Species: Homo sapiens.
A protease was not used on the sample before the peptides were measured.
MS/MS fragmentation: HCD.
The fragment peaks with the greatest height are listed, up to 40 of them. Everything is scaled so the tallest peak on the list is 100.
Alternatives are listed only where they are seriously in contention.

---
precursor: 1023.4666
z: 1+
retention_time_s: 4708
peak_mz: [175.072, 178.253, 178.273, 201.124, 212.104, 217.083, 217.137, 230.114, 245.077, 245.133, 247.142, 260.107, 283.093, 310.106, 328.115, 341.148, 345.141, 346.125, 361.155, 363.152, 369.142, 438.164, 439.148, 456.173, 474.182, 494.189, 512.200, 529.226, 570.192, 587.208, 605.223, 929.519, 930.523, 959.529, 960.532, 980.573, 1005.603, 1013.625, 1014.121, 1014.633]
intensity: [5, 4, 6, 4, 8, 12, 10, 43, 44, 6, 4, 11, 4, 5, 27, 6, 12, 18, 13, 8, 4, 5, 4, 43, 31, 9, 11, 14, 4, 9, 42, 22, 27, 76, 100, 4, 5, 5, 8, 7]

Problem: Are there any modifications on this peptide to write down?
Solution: No, none to report.

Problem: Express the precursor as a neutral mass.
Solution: Taking the proton mass 1.00728 off the m/z and then multiplying by 1 gives 1022.459 Da.

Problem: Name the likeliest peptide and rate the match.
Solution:
1) DETQMISSL (high)

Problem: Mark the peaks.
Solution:
m/z 245.077: b(2)
m/z 346.125: b(3)
m/z 474.182: b(4)
m/z 605.223: b(5)
m/z 201.124: y(2)-H2O
m/z 456.173: b(4)-H2O
m/z 587.208: b(5)-H2O
m/z 217.083: a(2)
m/z 361.155: internal TQM